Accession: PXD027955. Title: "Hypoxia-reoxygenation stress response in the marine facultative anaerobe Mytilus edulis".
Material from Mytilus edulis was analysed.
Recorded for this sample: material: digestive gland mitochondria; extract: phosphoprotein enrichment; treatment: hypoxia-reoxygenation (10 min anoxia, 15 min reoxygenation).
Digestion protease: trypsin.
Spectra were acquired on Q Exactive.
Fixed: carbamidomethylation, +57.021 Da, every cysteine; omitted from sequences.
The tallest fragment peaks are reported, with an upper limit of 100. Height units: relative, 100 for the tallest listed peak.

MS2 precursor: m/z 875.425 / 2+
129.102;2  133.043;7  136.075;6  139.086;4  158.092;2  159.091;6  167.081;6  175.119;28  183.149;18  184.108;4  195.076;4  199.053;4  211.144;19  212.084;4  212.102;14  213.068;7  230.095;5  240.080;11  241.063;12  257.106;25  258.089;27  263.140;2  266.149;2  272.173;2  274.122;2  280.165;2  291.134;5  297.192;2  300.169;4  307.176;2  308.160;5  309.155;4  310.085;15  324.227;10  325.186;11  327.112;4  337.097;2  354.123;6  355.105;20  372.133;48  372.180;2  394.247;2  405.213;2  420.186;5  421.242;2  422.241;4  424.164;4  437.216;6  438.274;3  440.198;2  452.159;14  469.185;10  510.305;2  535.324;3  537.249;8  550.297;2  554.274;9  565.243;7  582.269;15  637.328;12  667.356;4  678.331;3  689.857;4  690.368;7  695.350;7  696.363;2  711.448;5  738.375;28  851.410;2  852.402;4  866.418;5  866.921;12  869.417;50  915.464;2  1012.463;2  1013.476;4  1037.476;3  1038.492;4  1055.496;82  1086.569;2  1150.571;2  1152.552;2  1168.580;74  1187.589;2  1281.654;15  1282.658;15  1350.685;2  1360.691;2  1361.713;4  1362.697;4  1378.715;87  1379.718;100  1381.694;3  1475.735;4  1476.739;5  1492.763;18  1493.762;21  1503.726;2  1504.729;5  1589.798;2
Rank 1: CPNPILWMTSLFDR
Match confidence: 0.99
PTMs: only the fixed ones | Calculated mass: 1748.8378 Da | Matched intensity: 81% | Backbone bonds with an ion: 12 of 13 | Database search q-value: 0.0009 | Taxon: Mytilus edulis | Measured neutral mass: 1748.835 Da | Residues whose order the peaks leave open: F12-D13
Peak annotations: 133.043 a1 | 158.092 y1-NH3 | 159.091 imm. W | 175.119 y1 | 183.149 internal-PI-CO | 184.108 internal-PN-CO | 211.144 internal-PI | 212.102 internal-PN | 230.095 a2 | 240.080 b2-H2O | 258.089 b2 | 272.173 internal-LW-CO | 300.169 internal-LW | 309.155 internal-PNP | 324.227 internal-PIL | 325.186 internal-NPI | 354.123 b3-H2O | 355.105 b3-NH3 | 372.133 b3 | 420.186 y3-NH3 | 422.241 internal-PNPI | 437.216 y3 | 452.159 b4-NH3 | 469.185 b4 | 510.305 internal-PILW | 535.324 internal-PNPIL | 550.297 y4 | 554.274 a5 | 565.243 b5-NH3 | 582.269 b5 | 637.328 y5 | 667.356 a6 | 678.331 b6-NH3 | 689.857 y11++ | 695.350 b6 | 738.375 y6 | 851.410 y7-H2O | 866.418 parent-H2O++ | 869.417 y7 | 1012.463 b8 | 1037.476 y8-H2O | 1055.496 y8 | 1150.571 y9-H2O | 1168.580 y9 | 1281.654 y10 | 1282.658 y10 isotope | 1378.715 y11 | 1379.718 y11 isotope | 1475.735 y12-NH3 | 1476.739 y12-NH3 isotope | 1492.763 y12 | 1493.762 y12 isotope | 1589.798 y13